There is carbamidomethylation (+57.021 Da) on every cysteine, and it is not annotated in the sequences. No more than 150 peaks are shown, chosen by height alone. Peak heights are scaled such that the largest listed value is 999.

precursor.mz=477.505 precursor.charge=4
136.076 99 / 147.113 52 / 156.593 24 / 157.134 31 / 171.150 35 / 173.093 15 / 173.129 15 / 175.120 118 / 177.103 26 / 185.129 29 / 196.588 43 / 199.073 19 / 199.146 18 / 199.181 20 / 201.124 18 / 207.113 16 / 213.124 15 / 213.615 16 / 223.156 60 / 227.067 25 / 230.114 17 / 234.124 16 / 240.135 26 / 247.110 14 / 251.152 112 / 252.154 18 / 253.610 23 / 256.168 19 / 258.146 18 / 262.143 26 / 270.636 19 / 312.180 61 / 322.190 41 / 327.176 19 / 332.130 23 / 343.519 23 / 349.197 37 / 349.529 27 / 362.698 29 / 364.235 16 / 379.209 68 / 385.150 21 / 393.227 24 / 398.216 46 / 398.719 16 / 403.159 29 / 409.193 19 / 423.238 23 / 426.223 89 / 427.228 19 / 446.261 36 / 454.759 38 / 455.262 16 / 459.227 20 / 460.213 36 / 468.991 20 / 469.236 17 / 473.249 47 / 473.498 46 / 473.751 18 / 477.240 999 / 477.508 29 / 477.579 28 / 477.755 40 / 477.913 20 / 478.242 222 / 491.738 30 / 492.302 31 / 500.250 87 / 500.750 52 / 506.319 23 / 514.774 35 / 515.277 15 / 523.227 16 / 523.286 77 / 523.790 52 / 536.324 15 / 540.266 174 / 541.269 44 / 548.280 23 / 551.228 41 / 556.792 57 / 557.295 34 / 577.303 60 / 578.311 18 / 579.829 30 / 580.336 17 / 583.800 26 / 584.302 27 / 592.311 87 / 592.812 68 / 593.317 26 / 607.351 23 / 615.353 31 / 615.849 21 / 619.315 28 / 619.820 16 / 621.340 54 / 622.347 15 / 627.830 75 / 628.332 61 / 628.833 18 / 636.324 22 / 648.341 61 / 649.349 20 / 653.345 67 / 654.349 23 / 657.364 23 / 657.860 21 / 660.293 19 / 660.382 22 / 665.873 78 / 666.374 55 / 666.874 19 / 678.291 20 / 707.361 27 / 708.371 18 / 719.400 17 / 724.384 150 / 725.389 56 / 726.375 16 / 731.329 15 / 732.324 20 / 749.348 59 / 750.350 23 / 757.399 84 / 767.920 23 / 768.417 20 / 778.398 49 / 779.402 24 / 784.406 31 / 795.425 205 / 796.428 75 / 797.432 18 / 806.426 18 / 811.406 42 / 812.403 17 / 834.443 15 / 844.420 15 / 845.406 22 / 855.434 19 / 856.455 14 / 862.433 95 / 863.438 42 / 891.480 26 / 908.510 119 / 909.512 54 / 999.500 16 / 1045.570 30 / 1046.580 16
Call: KEDGFTALHLAALNNHR
ID confidence: confident, 99%
Lower-ranked matches: none
PTMs: none | Molecular formula: C83H131N27O25 | Calculated monoisotopic mass: 1905.9809 Da | Backbone bonds with an ion: 14 of 16 | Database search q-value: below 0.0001 | Precursor neutral mass: 1905.991 Da
Peak assignments: 175.120 is y1 +R; 312.180 is y2 +H; 156.593 is y2++; 426.223 is y3 +N; 213.615 is y3++; 540.266 is y4 +N; 270.636 is y4++; 653.345 is y5 +L; 327.176 is y5++; 724.384 is y6 +A; 362.698 is y6++; 795.425 is y7 +A; 398.216 is y7++; 908.510 is y8 +L; 454.759 is y8++; 1045.570 is y9 +H; 523.286 is y9++; 349.197 is y9+++; 579.829 is y10++ +L; 615.353 is y11++ +A; 665.873 is y12++ +T; 767.920 is y14++ +GF; 258.146 is b2 +KE; 749.348 is b7; 862.433 is b8 +L; 999.500 is b9 +H; 500.250 is b9++; 556.792 is b10++ +L; 592.311 is b11++ +A; 627.830 is b12++ +A; 409.193 is y3-NH3; 636.324 is y5-NH3; 707.361 is y6-NH3; 778.398 is y7-NH3; 891.480 is y8-NH3; 514.774 is y9-NH3++; 657.364 is y12-NH3++; 240.135 is b2-H2O; 732.324 is b7-NH3; 844.420 is b8-H2O; 845.406 is b8-NH3; 491.738 is b9-NH3++; 548.280 is b10-NH3++; 583.800 is b11-NH3++; 619.315 is b12-NH3++; 834.443 is a8; 473.249 is parent-NH3++++; 157.134 is internal AL-CO; 173.093 is internal TA; 185.129 is internal AL; 256.168 is internal LAA; 322.190 is internal ALH; 364.235 is internal LHL; 393.227 is internal HLAA; 423.238 is internal TALH; 349.529 is y9+++ isotope; 398.719 is y7++ isotope; 427.228 is y3 isotope; 455.262 is y8++ isotope; 473.498 is parent-NH3++++ isotope; 473.751 is parent-NH3++++ 2nd isotope; 500.750 is b9++ isotope; 515.277 is y9-NH3++ isotope; 523.790 is y9++ isotope; 541.269 is y4 isotope; 557.295 is b10++ isotope; 580.336 is y10++ isotope; 584.302 is b11-NH3++ isotope; 592.812 is b11++ isotope; 593.317 is b11++ 2nd isotope; 615.849 is y11++ isotope; 619.820 is b12-NH3++ isotope; 628.332 is b12++ isotope; 628.833 is b12++ 2nd isotope; 654.349 is y5 isotope; 657.860 is y12-NH3++ isotope; 666.374 is y12++ isotope; 666.874 is y12++ 2nd isotope; 708.371 is y6-NH3 isotope; 725.389 is y6 isotope; 750.350 is b7 isotope; 768.417 is y14++ isotope; 779.402 is y7-NH3 isotope; 796.428 is y7 isotope; 797.432 is y7 2nd isotope; 863.438 is b8 isotope; 909.512 is y8 isotope; 1046.580 is y9 isotope
Looks chimeric with: IHQIEYAMEAVK [z=3] - 147.113 is y1; 251.152 is b2; 379.209 is b3; 446.261 is y4; 577.303 is y5; 621.340 is b5; 648.341 is y6; 784.406 is b6; 811.406 is y7; 855.434 is b7

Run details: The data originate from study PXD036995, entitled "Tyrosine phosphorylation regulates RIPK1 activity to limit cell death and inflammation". Sampled organism(s): Homo sapiens. Digestion: trypsin. The instrument in this experiment was Orbitrap Fusion; ions were fragmented by HCD.